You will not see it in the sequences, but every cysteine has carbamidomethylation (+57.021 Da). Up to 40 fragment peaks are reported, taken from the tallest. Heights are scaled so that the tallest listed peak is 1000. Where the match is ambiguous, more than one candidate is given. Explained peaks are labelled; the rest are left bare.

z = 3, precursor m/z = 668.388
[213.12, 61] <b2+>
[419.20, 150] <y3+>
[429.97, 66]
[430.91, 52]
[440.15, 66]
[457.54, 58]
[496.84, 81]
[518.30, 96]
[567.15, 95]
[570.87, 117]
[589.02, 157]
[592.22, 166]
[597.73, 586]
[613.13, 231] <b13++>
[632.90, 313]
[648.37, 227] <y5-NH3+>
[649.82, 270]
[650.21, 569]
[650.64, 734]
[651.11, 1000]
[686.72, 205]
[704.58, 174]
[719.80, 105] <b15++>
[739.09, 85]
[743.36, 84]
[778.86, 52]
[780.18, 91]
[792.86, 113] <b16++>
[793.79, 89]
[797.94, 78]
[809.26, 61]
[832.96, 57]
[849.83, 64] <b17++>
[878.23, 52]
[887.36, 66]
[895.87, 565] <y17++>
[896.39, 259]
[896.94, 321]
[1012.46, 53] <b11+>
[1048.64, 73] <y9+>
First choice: LVPFAAVVSAGIVNVFLMR [fairly high]
Mods: none | Molecular formula: C95H155N23O22S | Calculated monoisotopic mass: 2002.1438 Da | Explained intensity: 21% | Protein: Sideroflexin FSF1 (FSF1, Q12029) | Location: 184-202 | Taxon: Saccharomyces cerevisiae | Precursor neutral mass: 2002.142 Da | Order taken from the database: L1-V2, P3-A10, I12-V13, N14-V15, M18-R19

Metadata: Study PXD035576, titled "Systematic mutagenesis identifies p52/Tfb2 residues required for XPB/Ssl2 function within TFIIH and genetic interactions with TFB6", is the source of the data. The sample was obtained from Saccharomyces cerevisiae. Experimental condition: material: Rad3-protein A immunoprecipitate (TFIIH) from whole-cell extract; medium: CSM minus leucine; extract: IgG pull-down, TEV elution, trypsin digest. Enzymatic digestion was performed using trypsin. Source instrument: Orbitrap Eclipse. MS2 resolution: low (0.5 m/z tolerance).